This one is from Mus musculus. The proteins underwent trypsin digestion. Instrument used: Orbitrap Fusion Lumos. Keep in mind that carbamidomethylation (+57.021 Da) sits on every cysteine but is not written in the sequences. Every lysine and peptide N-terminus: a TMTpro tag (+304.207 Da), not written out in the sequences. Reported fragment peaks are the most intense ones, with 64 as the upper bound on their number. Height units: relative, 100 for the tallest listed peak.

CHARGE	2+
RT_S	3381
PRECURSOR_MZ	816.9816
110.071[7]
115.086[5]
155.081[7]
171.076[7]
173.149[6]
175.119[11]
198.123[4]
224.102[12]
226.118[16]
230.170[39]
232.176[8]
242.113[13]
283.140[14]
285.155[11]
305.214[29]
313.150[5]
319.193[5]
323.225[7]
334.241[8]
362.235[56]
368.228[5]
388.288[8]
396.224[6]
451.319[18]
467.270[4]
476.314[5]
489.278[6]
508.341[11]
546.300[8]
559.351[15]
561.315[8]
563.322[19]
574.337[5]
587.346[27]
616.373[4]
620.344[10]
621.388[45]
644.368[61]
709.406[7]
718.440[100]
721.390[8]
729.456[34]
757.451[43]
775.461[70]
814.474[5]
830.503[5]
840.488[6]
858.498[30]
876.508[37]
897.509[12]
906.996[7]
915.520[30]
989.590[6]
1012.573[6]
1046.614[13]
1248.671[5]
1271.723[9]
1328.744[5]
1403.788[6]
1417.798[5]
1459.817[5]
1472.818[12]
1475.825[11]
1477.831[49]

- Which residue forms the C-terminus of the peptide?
  K, lysine.

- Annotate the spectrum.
  451.32 is y1; 508.34 is y2; 621.39 is y3; 718.44 is y4; 775.46 is y5; 876.51 is y6; 989.59 is y7; 1046.61 is y8; 1271.72 is y10; 362.24 is b1; 587.35 is b3; 644.37 is b4; 757.45 is b5; 858.50 is b6; 915.52 is b7; 1012.57 is b8; 840.49 is b6-H2O; 897.51 is b7-H2O; 334.24 is a1; 559.35 is a3; 616.37 is a4; 729.46 is a5; 830.50 is a6; 155.08 is GP internal; 171.08 is P[Oxidation]G internal; 198.12 is PQ-CO internal; 226.12 is PQ internal; 283.14 is PQG internal; 396.22 is PQGL internal; 305.21 is cleaved tag

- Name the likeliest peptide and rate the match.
  GPQGLTGPP[Oxidation]GK - 0.90

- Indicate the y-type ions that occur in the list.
  y1, y2, y3, y4, y5, y6, y7, y8 and y10.

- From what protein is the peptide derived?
  Collagen alpha-2(XI) chain (Col11a2, Q64739), residues 523 to 533.